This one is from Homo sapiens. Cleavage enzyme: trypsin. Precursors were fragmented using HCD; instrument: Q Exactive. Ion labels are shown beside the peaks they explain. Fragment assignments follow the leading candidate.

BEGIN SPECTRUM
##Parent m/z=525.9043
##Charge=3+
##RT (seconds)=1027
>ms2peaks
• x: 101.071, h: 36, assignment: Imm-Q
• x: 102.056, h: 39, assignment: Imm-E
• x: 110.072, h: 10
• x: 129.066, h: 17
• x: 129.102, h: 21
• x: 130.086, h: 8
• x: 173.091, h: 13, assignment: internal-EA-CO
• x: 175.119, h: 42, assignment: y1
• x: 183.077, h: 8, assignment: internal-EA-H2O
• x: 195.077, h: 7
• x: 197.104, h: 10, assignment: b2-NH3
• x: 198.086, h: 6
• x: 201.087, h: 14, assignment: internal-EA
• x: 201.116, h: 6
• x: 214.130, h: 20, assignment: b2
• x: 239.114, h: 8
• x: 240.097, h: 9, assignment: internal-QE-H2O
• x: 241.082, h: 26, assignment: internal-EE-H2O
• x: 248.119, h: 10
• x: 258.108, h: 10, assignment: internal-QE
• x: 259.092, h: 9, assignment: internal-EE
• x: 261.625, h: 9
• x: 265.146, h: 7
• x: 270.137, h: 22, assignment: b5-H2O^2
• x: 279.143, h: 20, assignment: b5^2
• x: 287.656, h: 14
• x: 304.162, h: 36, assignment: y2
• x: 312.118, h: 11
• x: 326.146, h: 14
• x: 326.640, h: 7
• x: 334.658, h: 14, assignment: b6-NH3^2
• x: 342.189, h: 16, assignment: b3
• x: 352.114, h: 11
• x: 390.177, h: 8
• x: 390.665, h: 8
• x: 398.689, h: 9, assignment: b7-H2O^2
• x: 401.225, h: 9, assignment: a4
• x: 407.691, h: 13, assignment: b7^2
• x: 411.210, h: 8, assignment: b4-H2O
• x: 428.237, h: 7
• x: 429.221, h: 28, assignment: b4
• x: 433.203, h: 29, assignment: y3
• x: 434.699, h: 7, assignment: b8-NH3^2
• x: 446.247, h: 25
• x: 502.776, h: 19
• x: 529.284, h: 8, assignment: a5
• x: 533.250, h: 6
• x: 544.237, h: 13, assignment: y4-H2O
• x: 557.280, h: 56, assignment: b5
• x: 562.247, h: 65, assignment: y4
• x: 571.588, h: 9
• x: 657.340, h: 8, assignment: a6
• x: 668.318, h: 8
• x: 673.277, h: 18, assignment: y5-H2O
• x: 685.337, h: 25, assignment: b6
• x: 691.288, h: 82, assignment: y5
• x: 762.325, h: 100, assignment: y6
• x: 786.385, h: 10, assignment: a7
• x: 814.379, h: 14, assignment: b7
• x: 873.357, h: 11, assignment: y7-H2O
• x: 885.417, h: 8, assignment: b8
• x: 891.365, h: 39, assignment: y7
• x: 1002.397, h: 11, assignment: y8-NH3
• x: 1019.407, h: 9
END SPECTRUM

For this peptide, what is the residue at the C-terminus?
Arginine, written R.

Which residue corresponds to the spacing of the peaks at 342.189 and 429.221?
The peaks are 87.032 apart, matching serine (S) with residue mass 87.032.

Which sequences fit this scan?
* GRQSQQEAEEEER: confident

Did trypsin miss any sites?
1 left uncut: after R2.

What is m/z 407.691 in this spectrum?
The ion at m/z 407.691 is b7^2, corresponding to the first 7 residues (GRQSQQE), charge 2+.

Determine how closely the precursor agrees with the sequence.
The calculated m/z equals 525.9046; accordingly, the error equals -0.6 ppm.

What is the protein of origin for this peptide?
Something about silencing protein 10 (UTP3, Q9NQZ2), residues 147 to 159.